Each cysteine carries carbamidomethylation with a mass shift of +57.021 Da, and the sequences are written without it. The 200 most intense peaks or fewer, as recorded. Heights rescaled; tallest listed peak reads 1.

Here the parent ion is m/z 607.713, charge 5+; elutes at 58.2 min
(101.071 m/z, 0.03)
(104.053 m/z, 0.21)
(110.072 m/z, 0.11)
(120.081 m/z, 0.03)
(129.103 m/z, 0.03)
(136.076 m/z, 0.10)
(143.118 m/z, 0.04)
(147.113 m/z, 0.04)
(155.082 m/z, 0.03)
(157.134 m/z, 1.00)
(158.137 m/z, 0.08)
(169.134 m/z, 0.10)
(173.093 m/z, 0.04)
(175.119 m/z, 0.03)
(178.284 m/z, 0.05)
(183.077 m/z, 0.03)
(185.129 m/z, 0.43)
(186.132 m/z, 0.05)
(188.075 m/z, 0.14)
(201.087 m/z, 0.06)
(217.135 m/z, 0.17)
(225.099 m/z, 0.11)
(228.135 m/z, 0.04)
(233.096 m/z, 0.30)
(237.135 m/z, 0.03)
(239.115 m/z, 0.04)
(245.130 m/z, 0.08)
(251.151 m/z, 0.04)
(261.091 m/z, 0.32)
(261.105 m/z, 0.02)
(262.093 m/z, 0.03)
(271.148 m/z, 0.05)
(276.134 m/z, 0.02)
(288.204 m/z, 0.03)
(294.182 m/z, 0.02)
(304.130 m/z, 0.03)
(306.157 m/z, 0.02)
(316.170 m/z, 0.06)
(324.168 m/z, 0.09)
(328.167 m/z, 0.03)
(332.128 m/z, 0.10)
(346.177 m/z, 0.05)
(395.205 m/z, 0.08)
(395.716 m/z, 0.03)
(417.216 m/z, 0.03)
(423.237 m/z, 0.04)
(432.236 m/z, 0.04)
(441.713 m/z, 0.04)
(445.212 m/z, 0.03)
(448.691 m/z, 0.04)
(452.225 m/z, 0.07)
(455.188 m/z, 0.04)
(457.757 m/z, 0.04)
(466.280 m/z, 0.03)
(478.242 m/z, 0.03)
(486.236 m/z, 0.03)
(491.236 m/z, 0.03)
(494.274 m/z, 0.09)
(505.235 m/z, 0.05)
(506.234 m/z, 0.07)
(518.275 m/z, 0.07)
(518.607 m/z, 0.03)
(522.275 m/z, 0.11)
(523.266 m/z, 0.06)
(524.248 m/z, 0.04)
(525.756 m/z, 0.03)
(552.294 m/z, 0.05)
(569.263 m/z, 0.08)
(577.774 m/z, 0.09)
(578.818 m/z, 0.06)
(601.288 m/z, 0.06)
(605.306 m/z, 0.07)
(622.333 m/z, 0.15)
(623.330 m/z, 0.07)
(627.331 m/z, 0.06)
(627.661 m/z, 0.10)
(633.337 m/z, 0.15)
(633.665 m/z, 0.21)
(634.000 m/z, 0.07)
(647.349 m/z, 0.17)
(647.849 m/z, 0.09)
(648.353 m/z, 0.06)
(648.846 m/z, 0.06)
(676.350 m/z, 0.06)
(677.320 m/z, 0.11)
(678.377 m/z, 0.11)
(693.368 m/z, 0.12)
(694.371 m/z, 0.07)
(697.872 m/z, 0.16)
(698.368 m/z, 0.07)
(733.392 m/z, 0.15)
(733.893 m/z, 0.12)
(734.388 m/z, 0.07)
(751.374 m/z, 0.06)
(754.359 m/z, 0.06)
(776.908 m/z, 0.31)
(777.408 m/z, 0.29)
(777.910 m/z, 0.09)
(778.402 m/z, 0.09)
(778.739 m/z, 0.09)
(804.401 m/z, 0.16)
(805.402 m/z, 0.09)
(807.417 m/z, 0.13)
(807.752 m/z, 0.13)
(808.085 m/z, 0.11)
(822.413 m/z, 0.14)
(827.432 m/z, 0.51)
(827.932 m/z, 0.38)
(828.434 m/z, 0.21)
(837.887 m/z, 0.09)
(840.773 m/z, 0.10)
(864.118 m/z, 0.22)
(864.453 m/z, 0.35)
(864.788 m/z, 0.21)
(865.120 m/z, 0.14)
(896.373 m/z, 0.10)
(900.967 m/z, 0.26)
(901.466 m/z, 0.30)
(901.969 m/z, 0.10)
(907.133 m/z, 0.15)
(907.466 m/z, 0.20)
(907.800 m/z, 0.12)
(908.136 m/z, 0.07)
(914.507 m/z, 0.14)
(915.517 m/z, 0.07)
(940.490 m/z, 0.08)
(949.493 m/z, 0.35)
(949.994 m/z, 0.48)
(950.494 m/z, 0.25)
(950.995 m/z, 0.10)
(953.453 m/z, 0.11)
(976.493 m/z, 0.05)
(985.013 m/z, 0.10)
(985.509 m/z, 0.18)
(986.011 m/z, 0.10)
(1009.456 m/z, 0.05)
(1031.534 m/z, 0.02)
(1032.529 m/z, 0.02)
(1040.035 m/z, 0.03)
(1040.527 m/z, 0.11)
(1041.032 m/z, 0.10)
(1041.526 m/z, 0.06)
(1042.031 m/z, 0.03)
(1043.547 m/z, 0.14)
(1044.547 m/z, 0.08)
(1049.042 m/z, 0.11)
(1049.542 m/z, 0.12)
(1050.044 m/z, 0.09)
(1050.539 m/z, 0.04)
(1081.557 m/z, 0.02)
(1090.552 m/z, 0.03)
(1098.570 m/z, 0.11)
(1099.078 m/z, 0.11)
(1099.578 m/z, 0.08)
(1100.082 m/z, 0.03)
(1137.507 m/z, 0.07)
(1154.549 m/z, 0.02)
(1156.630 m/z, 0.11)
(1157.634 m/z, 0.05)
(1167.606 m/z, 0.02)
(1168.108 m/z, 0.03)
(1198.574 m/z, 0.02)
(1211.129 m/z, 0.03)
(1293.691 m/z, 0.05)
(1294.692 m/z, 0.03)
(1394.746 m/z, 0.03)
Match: ALMEAVSHVQAPFTSATHLEHVRPMFK [99%]
PTMs: none | Elemental formula: C136H212N38O37S2 | Theoretical neutral mass: 3033.5317 Da | Cleavages seen: 21 of 26 | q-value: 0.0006 | Organism: Homo sapiens | Measured neutral mass: 3033.529 Da | Residues the ladder does not order: A1-L2, A5-V6, S7-H8, H21-V22, P24-M25
Fragment ions: 101.071 is imm(Q), 104.053 is imm(M), 110.072 is imm(H), 120.081 is imm(F), 129.103 is y1-H2O+, 147.113 is y1+, 155.082 is internal-AT-H2O, 157.134 is a2+, 158.137 is a2+ 13C, 173.093 is internal-AT, 183.077 is internal-EA-H2O, 185.129 is b2+, 186.132 is b2+ 13C, 201.087 is internal-EA, 217.135 is internal-PF-CO, 225.099 is internal-SH, 228.135 is internal-VQ, 233.096 is internal-ME-CO, 237.135 is internal-HV, 239.115 is internal-TH, 245.130 is internal-PF, 251.151 is internal-HL, 261.091 is internal-ME, 262.093 is internal-ME 13C, 294.182 is y2+, 306.157 is internal-VSH-H2O, 316.170 is b3+, 324.168 is internal-VSH, 328.167 is internal-PFT-H2O, 332.128 is internal-MEA, 346.177 is internal-PFT, 395.205 is internal-AVSH, 417.216 is a4+, 423.237 is internal-VSHV, 445.212 is b4+, 452.225 is internal-SHVQ, 457.757 is y7++, 518.275 is y13+++, 518.607 is y13+++ 13C, 522.275 is y4+, 578.818 is y9++, 633.337 is y16+++, 647.349 is y10++, 647.849 is y10++ 13C, 648.353 is y10++ 13C2, 678.377 is y5+, 697.872 is y11++, 698.368 is y11++ 13C, 733.392 is y12++, 733.893 is y12++ 13C, 734.388 is y12++ 13C2, 776.908 is y13++, 777.408 is y13++ 13C, 777.910 is y13++ 13C2, 807.417 is y21+++, 807.752 is y21+++ 13C, 808.085 is y21+++ 13C2, 827.432 is y14++, 827.932 is y14++ 13C, 828.434 is y14++ 13C2, 864.118 is y23+++, 864.453 is y23+++ 13C, 864.788 is y23+++ 13C2, 865.120 is y23+++ 13C3, 900.967 is y15++, 901.466 is y15++ 13C, 901.969 is y15++ 13C2, 907.133 is y24+++, 907.466 is y24+++ 13C, 907.800 is y24+++ 13C2, 908.136 is y24+++ 13C3, 914.507 is y7+, 915.517 is y7+ 13C, 940.490 is y16-H2O++, 949.493 is y16++, 949.994 is y16++ 13C, 950.494 is y16++ 13C2, 950.995 is y16++ 13C3, 976.493 is y17-NH3++, 985.013 is y17++, 985.509 is y17++ 13C, 986.011 is y17++ 13C2, 1040.035 is y18-H2O++, 1040.527 is y18-NH3++, 1041.032 is y18-NH3++ 13C, 1041.526 is y18-NH3++ 13C2, 1042.031 is y18-NH3++ 13C3, 1043.547 is y8+, 1044.547 is y8+ 13C, 1049.042 is y18++, 1049.542 is y18++ 13C, 1050.044 is y18++ 13C2, 1050.539 is y18++ 13C3, 1098.570 is y19++, 1099.078 is y19++ 13C, 1099.578 is y19++ 13C2, 1100.082 is y19++ 13C3, 1156.630 is y9+, 1157.634 is y9+ 13C, 1293.691 is y10+, 1294.692 is y10+ 13C, 1394.746 is y11+

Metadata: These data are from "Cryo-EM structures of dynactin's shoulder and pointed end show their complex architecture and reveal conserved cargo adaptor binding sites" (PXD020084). Species sampled: Homo sapiens. Purified dynactin crosslinked with BS3, acetone precipitated, reduced, alkylated, Lys-C/trypsin digested; crosslinks enriched by SCX or peptide SEC fractionation; nanoLC on 50 cm EASY-Spray column, Orbitrap Fusion Lumos data-dependent acquisition. The sample: run type: fraction series; material: purified dynactin complex from brain; treatment: BS3 crosslinking; dose: 1.5 mM BS3; time: 2 hours crosslinking at 4 °C; extract: strong cation exchange crosslink enrichment; fraction: SCX fractions 22-23. Protease for the digest: trypsin. Mass spectrometer used: Orbitrap Fusion Lumos.